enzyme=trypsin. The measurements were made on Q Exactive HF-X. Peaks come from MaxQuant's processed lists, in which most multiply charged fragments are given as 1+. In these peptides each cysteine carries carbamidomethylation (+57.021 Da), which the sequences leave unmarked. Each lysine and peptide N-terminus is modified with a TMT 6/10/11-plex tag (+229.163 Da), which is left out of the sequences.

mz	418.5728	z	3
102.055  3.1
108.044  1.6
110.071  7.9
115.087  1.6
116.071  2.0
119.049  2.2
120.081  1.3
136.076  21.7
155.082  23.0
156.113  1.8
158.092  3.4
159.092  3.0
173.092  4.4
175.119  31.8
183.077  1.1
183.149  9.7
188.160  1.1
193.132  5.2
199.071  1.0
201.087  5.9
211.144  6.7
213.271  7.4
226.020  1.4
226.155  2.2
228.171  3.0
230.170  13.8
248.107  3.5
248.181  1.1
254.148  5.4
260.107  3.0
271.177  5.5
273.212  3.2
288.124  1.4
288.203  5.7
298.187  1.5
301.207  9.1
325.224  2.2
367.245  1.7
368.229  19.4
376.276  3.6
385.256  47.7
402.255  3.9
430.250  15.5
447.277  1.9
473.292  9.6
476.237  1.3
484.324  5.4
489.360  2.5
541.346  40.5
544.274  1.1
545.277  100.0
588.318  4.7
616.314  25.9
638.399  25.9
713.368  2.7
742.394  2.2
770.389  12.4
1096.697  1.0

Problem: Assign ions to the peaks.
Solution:
175.12 y1 +R
288.20 y2 +L
385.26 y3 +P
193.13 y3++
484.32 y4 +V
541.35 y5 +G
271.18 y5++
638.40 y6 +P
301.21 b1 +A
430.25 b2 +E
545.28 b3 +D
616.31 b4 +A
713.37 b5 +P
770.39 b6 +G
158.09 y1-NH3
367.25 y3-H2O
368.23 y3-NH3
273.21 a1
402.26 a2
588.32 a4
742.39 a6
155.08 PG internal
183.15 PL-CO internal
211.14 PL internal
254.15 PGV internal
102.06 Imm-E
230.17 tag ion

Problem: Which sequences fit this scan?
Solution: AEDAPGVPLR
How sure: 0.99